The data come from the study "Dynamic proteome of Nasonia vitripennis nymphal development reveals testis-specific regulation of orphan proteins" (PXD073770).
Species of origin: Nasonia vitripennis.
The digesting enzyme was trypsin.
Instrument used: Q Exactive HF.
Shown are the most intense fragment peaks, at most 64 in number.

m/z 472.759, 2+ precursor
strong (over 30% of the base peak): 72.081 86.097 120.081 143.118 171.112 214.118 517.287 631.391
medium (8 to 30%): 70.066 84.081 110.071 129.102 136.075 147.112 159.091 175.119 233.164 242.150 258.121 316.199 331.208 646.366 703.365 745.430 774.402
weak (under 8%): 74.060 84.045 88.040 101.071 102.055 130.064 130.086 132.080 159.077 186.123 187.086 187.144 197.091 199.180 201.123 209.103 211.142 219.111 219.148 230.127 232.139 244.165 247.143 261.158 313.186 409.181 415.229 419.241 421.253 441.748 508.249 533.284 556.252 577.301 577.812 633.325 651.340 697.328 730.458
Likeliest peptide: AVAWWVGR
Confidence: confident
PTMs: none
Theoretical neutral mass: 943.5028 Da
Bond coverage: 6 of 7
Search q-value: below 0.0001
Taxon: Nasonia vitripennis
Observed mass: 943.503 Da
Order not fixed by the main ion series: A1-V2
Assignments: [(143.118, "a(2)"), (72.081, "immonium V"), (517.287, "y(4)"), (171.112, "b(2)"), (774.402, "y(6)"), (175.119, "y(1)"), (159.091, "immonium W"), (703.365, "y(5)"), (242.150, "b(3)"), (331.208, "y(3)"), (232.139, "y(2)")]
Probable second peptide in the scan: LFAEAHVINPFR [z=3] - b(2) 261.158, y(3) 419.241, y(4) 533.284, y(5) 646.366, y(6) 745.430